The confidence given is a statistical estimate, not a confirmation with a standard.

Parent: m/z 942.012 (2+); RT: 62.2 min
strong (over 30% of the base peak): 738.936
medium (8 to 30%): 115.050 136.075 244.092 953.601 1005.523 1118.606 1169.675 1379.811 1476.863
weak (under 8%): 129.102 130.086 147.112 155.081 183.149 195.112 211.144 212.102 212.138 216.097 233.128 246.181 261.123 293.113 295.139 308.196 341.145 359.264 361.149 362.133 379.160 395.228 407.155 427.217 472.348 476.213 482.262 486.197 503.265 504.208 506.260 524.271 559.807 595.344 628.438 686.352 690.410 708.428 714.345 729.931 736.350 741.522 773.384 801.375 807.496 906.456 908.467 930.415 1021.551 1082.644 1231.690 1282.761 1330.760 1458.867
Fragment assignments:
ion	m/z
y1 +K	147.112
y2 +V	246.181
y3 +L	359.264
y4 +L	472.348
y6 +GV	628.438
y7 +I	741.522
y9 +PD	953.601
y10 +E	1082.644
y11 +S	1169.675
y12 +L	1282.761
y13 +P	1379.811
y13 2+	690.410
y14 +P	1476.863
y14 2+	738.936
b2 +GG	115.050
b3 +E	244.092
b4 +Y	407.155
b5 +P	504.208
b7 +PL	714.345
b8 +S	801.375
b9 +E	930.415
y1-H2O	129.102
y1-NH3	130.086
y14-H2O 2+	729.931
b5-H2O	486.197
a3	216.097
a4	379.160
a5	476.213
a7	686.352
a8	773.384
PL-CO internal	183.149
PP internal	195.112
PL internal	211.144
YP-CO internal	233.128
YP internal	261.123
EY internal	293.113
PPL internal	308.196
PPLS internal	395.228
PLSE internal	427.217
PDIGV internal	482.262
PPLSE internal	524.271
PDIGVL internal	595.344
imm. Y	136.075
Suggested sequence: GGEYPPLSEPDIGVLLVK
P(correct): 99%
Mods: none
Elemental formula: C87H139N19O27
Monoisotopic mass: 1882.0088 Da
Bond coverage: 14 of 17
Observed mass: 1882.009 Da
Peptide ends: one end was not made by the enzyme
Order taken from the database: P10-D11, G13-V14

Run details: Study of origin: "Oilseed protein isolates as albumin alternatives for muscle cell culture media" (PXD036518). Experimental condition: organism: Glycine max; material: soybean protein isolate; extract: alkaline extraction, acid precipitation, soluble at pH 7.2, ultrafiltration 3 kDa. Digested with trypsin. Mass spectrometer Orbitrap Exploris 480, fragmentation HCD.